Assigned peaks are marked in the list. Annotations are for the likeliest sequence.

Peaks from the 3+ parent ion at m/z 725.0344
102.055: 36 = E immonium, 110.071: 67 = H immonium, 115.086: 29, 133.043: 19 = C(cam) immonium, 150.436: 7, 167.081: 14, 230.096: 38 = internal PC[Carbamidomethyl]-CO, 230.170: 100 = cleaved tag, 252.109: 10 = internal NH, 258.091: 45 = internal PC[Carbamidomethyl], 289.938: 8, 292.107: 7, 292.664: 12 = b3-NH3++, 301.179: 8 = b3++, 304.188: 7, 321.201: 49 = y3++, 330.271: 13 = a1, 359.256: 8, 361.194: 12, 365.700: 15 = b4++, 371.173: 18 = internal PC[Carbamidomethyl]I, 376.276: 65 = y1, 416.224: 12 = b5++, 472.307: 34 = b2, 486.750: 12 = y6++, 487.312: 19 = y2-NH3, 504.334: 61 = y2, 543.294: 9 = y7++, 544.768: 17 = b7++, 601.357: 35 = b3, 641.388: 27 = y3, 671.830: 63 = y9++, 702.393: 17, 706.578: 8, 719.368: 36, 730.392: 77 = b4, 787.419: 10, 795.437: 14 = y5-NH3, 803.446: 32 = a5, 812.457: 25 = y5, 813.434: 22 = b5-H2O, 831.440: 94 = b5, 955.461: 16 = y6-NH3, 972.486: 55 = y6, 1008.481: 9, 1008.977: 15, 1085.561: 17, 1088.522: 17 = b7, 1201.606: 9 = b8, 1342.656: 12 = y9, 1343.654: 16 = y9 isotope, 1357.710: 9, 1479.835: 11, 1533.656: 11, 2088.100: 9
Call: [TMT6plex]-KNEETPC[Carbamidomethyl]IC[Carbamidomethyl]GNHQK[TMT6plex]
Confidence: strong, 90%
Close rivals: K[TMT6plex]NEETPC[Carbamidomethyl]IC[Carbamidomethyl]GNHQK[TMT6plex], very weak, 5%
Same sequence; the site is what is uncertain.
Modifications: a TMT 6/10/11-plex tag on the N-terminus, carbamidomethylation on C7, carbamidomethylation on C9 and a TMT 6/10/11-plex tag on K14
Calculated monoisotopic mass: 2172.0822 Da
Precursor error: -0.4 ppm
Bonds covered: 10 of 13
Protein match: Pregnancy zone protein-like (LOC611458, A0A8P0NTM6)
Organism: Canis lupus
Measured neutral mass: 2172.081 Da

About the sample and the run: The material is from Canis lupus. Conditions of this sample: material: serum. The protein sample was treated with trypsin for digestion. Analysis was carried out on Q Exactive.